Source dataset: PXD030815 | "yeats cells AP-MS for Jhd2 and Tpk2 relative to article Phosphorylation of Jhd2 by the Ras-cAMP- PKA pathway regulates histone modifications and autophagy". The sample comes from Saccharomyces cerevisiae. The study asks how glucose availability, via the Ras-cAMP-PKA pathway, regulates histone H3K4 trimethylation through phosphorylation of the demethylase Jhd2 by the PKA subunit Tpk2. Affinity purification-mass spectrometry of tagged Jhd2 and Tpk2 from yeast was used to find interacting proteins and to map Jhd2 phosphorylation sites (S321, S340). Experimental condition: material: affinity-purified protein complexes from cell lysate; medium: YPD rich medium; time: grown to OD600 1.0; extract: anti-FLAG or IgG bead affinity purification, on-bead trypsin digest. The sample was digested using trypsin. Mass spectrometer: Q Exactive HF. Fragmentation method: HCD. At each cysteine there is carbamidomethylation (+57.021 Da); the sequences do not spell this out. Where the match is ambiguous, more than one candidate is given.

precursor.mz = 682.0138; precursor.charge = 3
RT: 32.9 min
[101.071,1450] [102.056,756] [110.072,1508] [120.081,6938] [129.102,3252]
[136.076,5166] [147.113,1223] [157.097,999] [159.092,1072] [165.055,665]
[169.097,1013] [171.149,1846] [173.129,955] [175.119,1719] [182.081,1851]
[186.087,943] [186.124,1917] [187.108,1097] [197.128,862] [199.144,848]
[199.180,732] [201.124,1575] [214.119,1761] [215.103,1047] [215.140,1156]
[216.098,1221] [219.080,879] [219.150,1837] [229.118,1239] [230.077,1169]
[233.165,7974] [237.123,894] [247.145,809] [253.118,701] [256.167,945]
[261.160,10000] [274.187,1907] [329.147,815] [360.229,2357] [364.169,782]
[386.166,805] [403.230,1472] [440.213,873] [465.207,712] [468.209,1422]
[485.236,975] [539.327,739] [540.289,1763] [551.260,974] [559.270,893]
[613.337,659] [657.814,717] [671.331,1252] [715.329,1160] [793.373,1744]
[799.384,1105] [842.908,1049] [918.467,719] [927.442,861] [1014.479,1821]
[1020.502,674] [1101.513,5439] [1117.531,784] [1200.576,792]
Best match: LFVVGVDNVSSQQMHEVR
How sure: 99%
Modified residues: none; Precursor error: -0.6 ppm; Intensity explained: 75%; Cleavages seen: 15 of 17; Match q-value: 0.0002; Organism: Saccharomyces cerevisiae
Identified fragments:
175.119: y1 +R
274.187: y2 +V
403.230: y3 +E
540.289: y4 +H
671.331: y5 +M
799.384: y6 +Q
927.442: y7 +Q
1014.479: y8 +S
1101.513: y9 +S
551.260: y9++
1200.576: y10 +V
657.814: y11++ +N
715.329: y12++ +D
793.373: y14++ +GV
842.908: y15++ +V
261.160: b2 +LF
360.229: b3 +V
233.165: a2
129.102: internal-VG-CO
157.097: internal-VG
169.097: internal-VS-H2O
171.149: internal-VV-CO
186.124: internal-NV-CO
187.108: internal-VS
199.144: internal-VV
201.124: internal-EV-CO
214.119: internal-NV
215.103: internal-VD
216.098: internal-SQ
219.150: internal-FV-CO
229.118: internal-EV
230.077: internal-DN
247.145: internal-FV
256.167: internal-VVG
329.147: internal-VDN
386.166: internal-GVDN
101.071: Q immonium
102.056: E immonium
110.072: H immonium
120.081: F immonium